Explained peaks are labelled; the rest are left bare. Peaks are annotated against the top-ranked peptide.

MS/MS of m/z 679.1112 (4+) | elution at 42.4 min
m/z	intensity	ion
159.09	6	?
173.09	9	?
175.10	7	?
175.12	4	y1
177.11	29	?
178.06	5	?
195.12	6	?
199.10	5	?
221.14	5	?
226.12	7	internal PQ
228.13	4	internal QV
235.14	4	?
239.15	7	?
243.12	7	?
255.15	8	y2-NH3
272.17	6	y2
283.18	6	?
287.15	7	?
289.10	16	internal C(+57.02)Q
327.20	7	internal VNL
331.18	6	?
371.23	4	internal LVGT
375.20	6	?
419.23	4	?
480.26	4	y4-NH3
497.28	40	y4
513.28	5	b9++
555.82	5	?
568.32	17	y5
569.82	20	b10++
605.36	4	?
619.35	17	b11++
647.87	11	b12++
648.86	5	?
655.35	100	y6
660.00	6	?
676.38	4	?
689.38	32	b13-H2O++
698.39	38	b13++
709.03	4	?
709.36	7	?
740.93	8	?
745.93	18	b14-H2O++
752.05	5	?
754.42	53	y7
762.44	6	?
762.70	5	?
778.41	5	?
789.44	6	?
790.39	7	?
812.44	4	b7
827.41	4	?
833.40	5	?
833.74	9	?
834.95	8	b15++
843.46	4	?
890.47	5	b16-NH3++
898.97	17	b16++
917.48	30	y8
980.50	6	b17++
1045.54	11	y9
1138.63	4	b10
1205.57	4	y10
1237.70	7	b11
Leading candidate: KVNDRAQVNLVGTIC(+57.02)QYVSAPQPR [99%]
Monoisotopic mass: 2712.4130 Da
Intensity explained: 70%
Backbone bonds with an ion: 15 of 23
Order not fixed by the main ion series: K1-Q7, V8-N9, P21-Q22

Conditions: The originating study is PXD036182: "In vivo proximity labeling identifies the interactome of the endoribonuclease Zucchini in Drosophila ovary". The sample was taken from Drosophila melanogaster. Experimental condition: material: ovary; genotype: transgenic Zucchini-TurboID; treatment: bait: Zucchini-TurboID; extract: streptavidin-enriched biotinylated peptides. Digestion was done with trypsin. MS instrument: Orbitrap Eclipse | fragmentation: HCD.